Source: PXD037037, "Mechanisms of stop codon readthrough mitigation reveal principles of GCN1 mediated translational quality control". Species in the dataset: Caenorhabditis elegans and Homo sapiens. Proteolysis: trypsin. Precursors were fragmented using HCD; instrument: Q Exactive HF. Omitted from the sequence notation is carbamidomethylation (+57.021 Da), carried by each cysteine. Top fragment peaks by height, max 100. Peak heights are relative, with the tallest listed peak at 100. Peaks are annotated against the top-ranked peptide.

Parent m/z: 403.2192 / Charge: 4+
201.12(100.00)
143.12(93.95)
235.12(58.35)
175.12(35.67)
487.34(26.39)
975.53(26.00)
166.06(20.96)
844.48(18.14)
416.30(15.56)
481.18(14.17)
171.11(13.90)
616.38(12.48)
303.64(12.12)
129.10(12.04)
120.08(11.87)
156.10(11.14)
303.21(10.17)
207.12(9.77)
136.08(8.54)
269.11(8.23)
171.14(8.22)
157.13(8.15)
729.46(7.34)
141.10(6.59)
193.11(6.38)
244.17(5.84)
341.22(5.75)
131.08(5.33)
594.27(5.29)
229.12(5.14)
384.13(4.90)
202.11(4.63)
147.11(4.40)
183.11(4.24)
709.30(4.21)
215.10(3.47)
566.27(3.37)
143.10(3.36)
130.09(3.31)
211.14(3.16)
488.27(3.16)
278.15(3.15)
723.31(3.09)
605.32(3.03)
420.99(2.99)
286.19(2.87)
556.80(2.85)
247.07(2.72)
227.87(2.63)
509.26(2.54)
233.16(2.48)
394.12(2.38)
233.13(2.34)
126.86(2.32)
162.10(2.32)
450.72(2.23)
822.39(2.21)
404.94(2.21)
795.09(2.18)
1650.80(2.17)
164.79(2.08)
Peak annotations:
y1 147.11
y2 303.21
y3 416.30
y4 487.34
y1-H2O 129.10
y1-NH3 130.09
y2-NH3 286.19
b2-NH3 211.14
F immonium 120.08
Peptide matches:
  KVDVEEEFFALRK (90%)
Mass error: -2.1 ppm | Backbone bonds with an ion: 4 of 12 | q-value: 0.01 | Taxon: Homo sapiens | Precursor neutral mass: 1608.848 Da | Residues whose order the peaks leave open: K1-F9